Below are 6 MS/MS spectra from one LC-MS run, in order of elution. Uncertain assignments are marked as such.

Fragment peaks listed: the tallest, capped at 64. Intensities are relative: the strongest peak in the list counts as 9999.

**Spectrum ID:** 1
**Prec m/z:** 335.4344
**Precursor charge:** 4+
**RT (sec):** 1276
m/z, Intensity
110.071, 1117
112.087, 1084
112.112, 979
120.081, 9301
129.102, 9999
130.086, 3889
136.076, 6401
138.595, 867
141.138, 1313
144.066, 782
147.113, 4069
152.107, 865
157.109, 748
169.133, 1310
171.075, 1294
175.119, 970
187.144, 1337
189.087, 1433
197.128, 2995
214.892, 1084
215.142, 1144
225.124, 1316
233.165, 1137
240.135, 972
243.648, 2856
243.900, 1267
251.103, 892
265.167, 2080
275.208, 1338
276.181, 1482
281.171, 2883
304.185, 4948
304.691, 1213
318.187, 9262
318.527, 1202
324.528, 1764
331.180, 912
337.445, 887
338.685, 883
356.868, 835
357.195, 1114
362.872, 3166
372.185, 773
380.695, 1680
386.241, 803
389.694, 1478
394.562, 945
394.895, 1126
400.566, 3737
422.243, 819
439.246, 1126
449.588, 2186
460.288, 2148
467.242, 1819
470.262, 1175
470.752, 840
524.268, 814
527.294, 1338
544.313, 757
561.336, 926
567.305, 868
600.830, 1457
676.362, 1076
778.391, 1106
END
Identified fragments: 129.102 is y1-H2O | 120.081 is imm(F) | 136.076 is imm(Y) | 147.113 is y1 | 130.086 is y1-NH3 | 281.171 is y5^2 | 460.288 is y4 | 467.242 is b3 | 380.695 is b6-H2O^2 | 276.181 is a2 | 389.694 is b6^2 | 275.208 is y2 | 439.246 is a3 | 778.391 is b6 | 112.087 is imm(R-NH3) | 676.362 is y6 | 561.336 is y5 | 331.180 is precursor-NH3^4 | 338.685 is y6^2 | 386.241 is y3-NH3 | 544.313 is y5-NH3
What it could be: {"RFYT(-18.01)IDTGQKK": "good, 85%"}

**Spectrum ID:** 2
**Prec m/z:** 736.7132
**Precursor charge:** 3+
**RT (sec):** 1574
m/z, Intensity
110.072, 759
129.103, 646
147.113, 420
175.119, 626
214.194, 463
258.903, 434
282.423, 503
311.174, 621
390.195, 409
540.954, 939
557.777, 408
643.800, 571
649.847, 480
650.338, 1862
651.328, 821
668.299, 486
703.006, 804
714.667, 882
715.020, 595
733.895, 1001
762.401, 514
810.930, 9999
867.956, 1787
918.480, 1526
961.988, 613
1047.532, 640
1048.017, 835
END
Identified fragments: 810.930 is y16^2 | 867.956 is y17^2 | 918.480 is y18^2 | 733.895 is y14^2 | 1047.532 is y21^2 | 175.119 is y1 | 961.988 is y19^2 | 762.401 is y15^2 | 649.847 is y12^2
What it could be: {"IGNSTNPGPALATNPQNAASRR isolated at M+1": "good, 85%"}

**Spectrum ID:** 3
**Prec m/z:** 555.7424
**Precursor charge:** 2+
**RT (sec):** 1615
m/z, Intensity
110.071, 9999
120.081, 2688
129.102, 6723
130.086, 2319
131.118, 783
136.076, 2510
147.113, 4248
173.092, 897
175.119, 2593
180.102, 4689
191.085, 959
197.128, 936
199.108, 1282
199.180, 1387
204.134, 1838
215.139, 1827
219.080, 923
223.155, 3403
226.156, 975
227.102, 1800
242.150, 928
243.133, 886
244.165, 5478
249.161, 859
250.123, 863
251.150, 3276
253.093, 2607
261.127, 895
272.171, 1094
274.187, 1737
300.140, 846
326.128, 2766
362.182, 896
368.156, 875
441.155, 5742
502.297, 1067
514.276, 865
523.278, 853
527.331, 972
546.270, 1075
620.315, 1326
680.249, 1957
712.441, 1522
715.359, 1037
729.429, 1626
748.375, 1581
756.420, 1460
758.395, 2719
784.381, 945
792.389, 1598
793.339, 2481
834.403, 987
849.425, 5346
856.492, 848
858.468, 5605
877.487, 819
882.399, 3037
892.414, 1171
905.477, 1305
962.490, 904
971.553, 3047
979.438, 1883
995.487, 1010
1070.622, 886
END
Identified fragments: 129.102 is y1-H2O | 147.113 is y1 | 793.339 is y7 | 130.086 is y1-NH3 | 680.249 is y6 | 979.438 is y9 | 892.414 is y8 | 191.085 is a2 | 219.080 is b2 | 250.123 is y2 | 300.140 is b3-H2O
What it could be: {"MSVIEEGDCK": "good, 90%"}

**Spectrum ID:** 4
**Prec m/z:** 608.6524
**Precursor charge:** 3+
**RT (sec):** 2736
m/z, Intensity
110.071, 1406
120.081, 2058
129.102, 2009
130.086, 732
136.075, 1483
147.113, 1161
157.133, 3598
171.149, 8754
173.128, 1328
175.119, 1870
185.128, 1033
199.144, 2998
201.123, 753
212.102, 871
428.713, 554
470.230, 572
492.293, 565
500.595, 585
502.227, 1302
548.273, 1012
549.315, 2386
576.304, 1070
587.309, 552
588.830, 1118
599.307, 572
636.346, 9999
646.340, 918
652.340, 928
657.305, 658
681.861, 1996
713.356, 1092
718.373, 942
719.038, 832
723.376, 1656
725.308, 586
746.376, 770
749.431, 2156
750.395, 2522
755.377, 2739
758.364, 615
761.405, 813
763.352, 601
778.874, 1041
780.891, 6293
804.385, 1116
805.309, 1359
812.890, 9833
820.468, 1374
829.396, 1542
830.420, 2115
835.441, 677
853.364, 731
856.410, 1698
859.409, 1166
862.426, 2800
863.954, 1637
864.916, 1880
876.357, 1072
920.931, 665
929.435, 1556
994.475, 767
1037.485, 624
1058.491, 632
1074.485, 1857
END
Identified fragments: 750.395 is y14^2 | 120.081 is imm(F) | 681.861 is y13^2 | 175.119 is y1 | 863.954 is y17^2 | 110.071 is imm(H) | 588.830 is y11^2 | 576.304 is y17^3 | 646.340 is y12^2 | 212.102 is b3 | 761.405 is b8 | 835.441 is y16^2
What it could be: {"PGGLHADLLRGDSFVGGR": "good, 90%"}

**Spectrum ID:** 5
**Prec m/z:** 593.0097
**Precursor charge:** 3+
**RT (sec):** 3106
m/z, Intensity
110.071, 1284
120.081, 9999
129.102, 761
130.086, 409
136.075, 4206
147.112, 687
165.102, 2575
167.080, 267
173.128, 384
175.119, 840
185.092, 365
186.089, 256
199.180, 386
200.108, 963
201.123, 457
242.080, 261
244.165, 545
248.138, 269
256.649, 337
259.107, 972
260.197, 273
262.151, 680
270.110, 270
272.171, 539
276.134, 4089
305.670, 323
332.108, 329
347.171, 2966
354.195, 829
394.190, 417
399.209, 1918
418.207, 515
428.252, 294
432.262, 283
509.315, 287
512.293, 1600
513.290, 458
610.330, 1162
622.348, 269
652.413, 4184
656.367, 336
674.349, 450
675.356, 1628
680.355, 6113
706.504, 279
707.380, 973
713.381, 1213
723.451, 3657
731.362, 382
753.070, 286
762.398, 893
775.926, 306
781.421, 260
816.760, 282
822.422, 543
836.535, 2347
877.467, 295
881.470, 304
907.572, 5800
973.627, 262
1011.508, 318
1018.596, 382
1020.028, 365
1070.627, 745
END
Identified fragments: none made
What it could be: no reliable match

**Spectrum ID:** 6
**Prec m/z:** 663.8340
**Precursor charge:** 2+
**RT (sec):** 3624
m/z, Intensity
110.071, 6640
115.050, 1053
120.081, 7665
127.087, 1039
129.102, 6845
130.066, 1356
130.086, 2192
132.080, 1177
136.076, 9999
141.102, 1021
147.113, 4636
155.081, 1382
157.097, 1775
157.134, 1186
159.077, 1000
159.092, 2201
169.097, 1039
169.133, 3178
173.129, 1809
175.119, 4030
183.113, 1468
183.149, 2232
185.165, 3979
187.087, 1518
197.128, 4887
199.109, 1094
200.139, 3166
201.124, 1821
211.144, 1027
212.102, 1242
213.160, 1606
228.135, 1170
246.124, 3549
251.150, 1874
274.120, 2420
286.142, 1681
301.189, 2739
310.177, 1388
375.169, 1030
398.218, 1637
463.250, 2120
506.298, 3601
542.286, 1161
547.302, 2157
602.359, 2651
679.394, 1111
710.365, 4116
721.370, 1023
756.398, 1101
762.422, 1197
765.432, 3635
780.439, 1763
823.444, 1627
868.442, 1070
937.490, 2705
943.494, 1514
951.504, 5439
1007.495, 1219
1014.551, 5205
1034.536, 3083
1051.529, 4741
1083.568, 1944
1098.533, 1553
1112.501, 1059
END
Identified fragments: 136.076 is imm(Y) | 951.504 is y8 | 175.119 is y1 | 765.432 is y7 | 200.139 is a2 | 1034.536 is y9-CH4SO | 602.359 is y6 | 159.092 is imm(W) | 1098.533 is y9 | 228.135 is b2 | 375.169 is b3
What it could be: {"NLM(+15.99)WYGVLGTR isolated at M+1": "good, 90%"}

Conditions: Species listed for the study: Homo sapiens and Mus musculus. Recorded for this sample: strain: C57BL/6; material: cerebellum; genotype: wild type; extract: whole tissue lysate (8 M urea); method: Orbitrap Exploris 480. Enzyme: trypsin. Fragmentation by HCD.